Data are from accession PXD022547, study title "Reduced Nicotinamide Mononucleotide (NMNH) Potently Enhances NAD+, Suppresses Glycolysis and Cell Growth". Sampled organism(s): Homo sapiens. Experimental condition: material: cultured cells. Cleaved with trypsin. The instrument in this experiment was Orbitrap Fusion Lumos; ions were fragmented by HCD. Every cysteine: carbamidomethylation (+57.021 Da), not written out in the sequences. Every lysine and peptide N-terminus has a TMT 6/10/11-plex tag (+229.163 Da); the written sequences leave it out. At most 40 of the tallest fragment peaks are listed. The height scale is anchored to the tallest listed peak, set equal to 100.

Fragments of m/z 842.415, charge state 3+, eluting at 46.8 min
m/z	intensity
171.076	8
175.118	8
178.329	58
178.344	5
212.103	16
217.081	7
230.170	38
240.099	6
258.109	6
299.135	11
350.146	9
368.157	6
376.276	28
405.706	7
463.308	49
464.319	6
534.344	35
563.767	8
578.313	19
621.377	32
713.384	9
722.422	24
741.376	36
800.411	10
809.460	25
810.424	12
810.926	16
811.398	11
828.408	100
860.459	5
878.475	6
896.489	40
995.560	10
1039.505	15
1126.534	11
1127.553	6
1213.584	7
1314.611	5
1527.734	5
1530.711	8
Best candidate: SFNYSPNSSTSEVSSTSASK, 0.99
Theoretical neutral mass: 2524.2335 Da
Intensity explained: 73%
Bonds covered: 14 of 19
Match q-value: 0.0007
Source protein: Regulation of nuclear pre-mRNA domain-containing protein 2 (RPRD2, Q5VT52)
Location: 589-608
Species: Homo sapiens
Neutral mass: 2524.223 Da
Order taken from the database: S1-N3, P6-N7, S9-T10, S11-E12
Fragment ions:
- 212.10: int(PN)
- 217.08: int(SE)
- 230.17: whole tag
- 299.14: int(SPN)
- 376.28: y1
- 463.31: y2
- 534.34: y3
- 578.31: b3
- 621.38: y4
- 713.38: a4
- 722.42: y5
- 741.38: b4
- 800.41: a5
- 809.46: y6
- 828.41: b5
- 878.48: y7-H2O
- 896.49: y7
- 995.56: y8
- 1039.51: b7
- 1126.53: b8
- 1314.61: b10